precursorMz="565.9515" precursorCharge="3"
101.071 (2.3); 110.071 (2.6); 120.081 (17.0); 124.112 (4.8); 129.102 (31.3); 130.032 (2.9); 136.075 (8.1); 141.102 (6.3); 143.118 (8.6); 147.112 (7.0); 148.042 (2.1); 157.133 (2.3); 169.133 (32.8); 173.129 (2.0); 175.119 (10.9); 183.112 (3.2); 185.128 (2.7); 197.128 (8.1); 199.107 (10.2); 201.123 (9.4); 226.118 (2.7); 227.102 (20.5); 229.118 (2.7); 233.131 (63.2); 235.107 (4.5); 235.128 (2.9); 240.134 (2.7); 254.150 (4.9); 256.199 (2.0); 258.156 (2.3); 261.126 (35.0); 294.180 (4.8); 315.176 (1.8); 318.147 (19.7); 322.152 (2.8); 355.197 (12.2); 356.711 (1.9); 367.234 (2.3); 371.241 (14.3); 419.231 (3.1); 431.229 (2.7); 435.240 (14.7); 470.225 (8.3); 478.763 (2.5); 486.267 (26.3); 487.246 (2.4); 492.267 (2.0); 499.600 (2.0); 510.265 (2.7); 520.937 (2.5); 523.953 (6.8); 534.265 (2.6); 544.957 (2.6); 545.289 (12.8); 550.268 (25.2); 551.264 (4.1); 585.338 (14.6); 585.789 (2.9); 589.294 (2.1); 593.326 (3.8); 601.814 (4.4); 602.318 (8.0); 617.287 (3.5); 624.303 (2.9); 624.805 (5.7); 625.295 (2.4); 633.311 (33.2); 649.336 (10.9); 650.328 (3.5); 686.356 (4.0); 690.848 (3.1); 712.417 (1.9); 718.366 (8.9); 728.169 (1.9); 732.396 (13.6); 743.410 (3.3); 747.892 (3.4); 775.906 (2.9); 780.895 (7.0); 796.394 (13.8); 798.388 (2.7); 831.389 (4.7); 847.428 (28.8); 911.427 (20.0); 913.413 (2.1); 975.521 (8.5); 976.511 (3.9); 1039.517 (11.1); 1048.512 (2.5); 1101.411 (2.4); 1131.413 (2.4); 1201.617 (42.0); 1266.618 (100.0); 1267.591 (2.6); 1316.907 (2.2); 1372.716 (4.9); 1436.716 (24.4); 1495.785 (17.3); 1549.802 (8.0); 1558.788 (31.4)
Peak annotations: 120.081 -> immonium F, 175.119 -> y1, 197.128 -> b2-CH4SO, 233.131 -> a2, 254.150 -> b3-CH4SO, 258.156 -> y2-CH4SO, 261.126 -> b2, 318.147 -> b3, 322.152 -> y2, 355.197 -> internal PEK, 367.234 -> b4-CH4SO, 371.241 -> y3-CH4SO, 431.229 -> b4, 435.240 -> y3, 470.225 -> internal PEKD, 486.267 -> y4-CH4SO, 510.265 -> b5-H2O, 550.268 -> y4, 585.338 -> y5-CH4SO, 593.326 -> b6-CH4SO, 617.287 -> internal PEKDF, 624.303 -> y10-H2O^2, 624.805 -> y10-NH3^2, 633.311 -> y10^2, 649.336 -> y5, 718.366 -> y12^2, 796.394 -> y6, 847.428 -> y7-CH4SO, 911.427 -> y7, 975.521 -> y8-CH4SO, 1039.517 -> y8, 1201.617 -> y10-CH4SO
Best match: M(ox)LGLPEKDFVDLM(ox)R
Posterior probability: 99%
Mods: oxidation on M1 and oxidation on M13; Error: -2.6 ppm; Bonds covered: 11 of 13; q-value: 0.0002; Protein's organism: Drosophila melanogaster; Measured neutral mass: 1694.833 Da

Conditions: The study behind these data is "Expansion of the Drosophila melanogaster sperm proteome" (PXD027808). The biological material was derived from Drosophila melanogaster. The protease here was trypsin. What were the spectra measured on? Q Exactive.